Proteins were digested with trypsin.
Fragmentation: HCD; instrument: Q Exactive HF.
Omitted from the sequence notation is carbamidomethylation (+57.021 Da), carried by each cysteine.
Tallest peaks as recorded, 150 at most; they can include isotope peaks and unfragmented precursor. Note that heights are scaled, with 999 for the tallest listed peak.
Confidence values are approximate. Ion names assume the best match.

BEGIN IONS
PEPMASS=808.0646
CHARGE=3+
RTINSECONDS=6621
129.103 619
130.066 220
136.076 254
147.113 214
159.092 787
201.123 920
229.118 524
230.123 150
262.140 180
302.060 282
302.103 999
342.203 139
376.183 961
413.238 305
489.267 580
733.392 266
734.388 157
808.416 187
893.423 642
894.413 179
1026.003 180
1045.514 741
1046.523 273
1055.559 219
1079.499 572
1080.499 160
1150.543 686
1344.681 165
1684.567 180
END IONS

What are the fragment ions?
129.103  y_1-H2O
136.076  immonium Y
147.113  y_1
159.092  immonium W
201.123  a_2
229.118  b_2
230.123  b_2 M+1
262.140  y_2
342.203  b_3
376.183  y_3
413.238  b_4
489.267  y_4
733.392  y_6
893.423  y_7
1045.514  b_9
1046.523  b_9 M+1
1079.499  y_8
1080.499  y_8 M+1
1150.543  y_9

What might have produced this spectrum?
DLLAKPEYDVQAWCMLLNDK
How sure: 0.99
Alternative assignments: n/a

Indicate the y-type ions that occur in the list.
y1, y2, y3, y4, y6, y7, y8 and y9.